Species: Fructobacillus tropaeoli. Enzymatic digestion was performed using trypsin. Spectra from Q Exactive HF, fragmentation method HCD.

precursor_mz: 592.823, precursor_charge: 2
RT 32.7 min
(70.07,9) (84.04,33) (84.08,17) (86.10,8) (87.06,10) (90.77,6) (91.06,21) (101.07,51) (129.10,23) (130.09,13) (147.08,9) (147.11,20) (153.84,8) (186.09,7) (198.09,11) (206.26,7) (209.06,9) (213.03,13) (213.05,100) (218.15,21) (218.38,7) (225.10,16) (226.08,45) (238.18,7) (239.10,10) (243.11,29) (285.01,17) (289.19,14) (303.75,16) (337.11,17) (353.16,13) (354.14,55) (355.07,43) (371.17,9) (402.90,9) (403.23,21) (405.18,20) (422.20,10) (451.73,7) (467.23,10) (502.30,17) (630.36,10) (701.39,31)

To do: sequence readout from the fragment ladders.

Precursor: m/z 592.823; charge: 2+; neutral mass: 1183.631 Da.

y ions: C-terminus first, starting mass water plus a proton (19.018):
y1 147.11: +128.09 = K
y2 218.15: +71.04 = A
y3 289.19: +71.04 = A
y4 403.23: +114.04 = N
y5 502.30: +99.07 = V
y6 630.36: +128.06 = Q
y7 701.39: +71.03 = A
The whole peptide (MH+) lies 483.25 above the last y ion, matching residues not identified by this step

b ions, from the N-terminus, starting at a proton (1.007):
b2 243.11: +242.10 = a mass that would fit N + Q
b3 371.17: +128.06 = Q

The complement of y 701.39 lies 113.09 from b 371.17: L/I

Combined: <242.10>QLAQVNAAK. These steps give only the mass of each gap. L = Leu or Ile.

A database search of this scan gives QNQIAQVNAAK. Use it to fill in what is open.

QN accounts for the 242.10 gap (calc. 242.102).
Whole peptide: calculated 1183.631 Da, measured 1183.631.

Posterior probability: 99%
Peak identities: b3-NH3 (354.14) | a1 (101.07) | b2-NH3 (226.08) | imm. Q-NH3 (84.04) | y7 (701.39) | b2 (243.11) | y1-H2O (129.10) | y4 (403.23) | y2 (218.15) | y1 (147.11) | y5 (502.30) | imm. K-NH3 (84.08) | b2-H2O (225.10) | y3 (289.19) | b3-H2O (353.16) | y1-NH3 (130.09) | y6 (630.36) | b4-NH3 (467.23) | imm. N (87.06) | b3 (371.17) | imm. L/I (86.10) | internal NA (186.09)